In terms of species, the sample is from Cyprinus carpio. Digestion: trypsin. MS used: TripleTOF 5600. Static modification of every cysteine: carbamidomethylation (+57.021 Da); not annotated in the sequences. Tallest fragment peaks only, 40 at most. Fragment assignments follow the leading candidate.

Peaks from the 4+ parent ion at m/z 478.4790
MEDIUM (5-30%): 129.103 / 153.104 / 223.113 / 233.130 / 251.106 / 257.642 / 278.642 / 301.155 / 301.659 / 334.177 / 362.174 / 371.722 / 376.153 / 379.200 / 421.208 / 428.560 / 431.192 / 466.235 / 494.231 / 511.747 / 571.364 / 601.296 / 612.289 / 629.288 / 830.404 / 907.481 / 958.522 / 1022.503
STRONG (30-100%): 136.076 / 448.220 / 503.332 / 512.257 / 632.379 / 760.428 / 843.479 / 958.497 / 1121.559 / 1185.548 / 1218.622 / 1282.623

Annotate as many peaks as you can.
503.332: y4 | 632.379: y5 +E | 760.428: y6 +Q | 907.481: y7 +M[+15.9949] | 1022.503: y8 +D | 511.747: y8++ | 1185.548: y9 +Y | 1282.623: y10 +P | 379.200: b3 +YKS | 629.288: b5 +YS | 129.103: y1-H2O | 371.722: y6-H2O++ | 843.479: y7-CH4SO | 958.497: y8-CH4SO | 1121.559: y9-CH4SO | 1218.622: y10-CH4SO | 362.174: b3-NH3 | 251.106: internal SY | 376.153: internal PYD | 466.235: internal KSYS | 136.076: immonium Y

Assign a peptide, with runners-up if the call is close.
{"YKSYSPYDM[+15.9949]QESIRK": "high"}

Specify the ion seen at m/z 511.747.
m/z 511.747 is y8++: the last 8 residues (DMQESIRK), charge 2+.

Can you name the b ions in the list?
b3 and b5.

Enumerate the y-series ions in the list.
y4, y5, y6, y7, y8, y9 and y10.

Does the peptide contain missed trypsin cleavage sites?
Uncut after K2 and R14; total 2.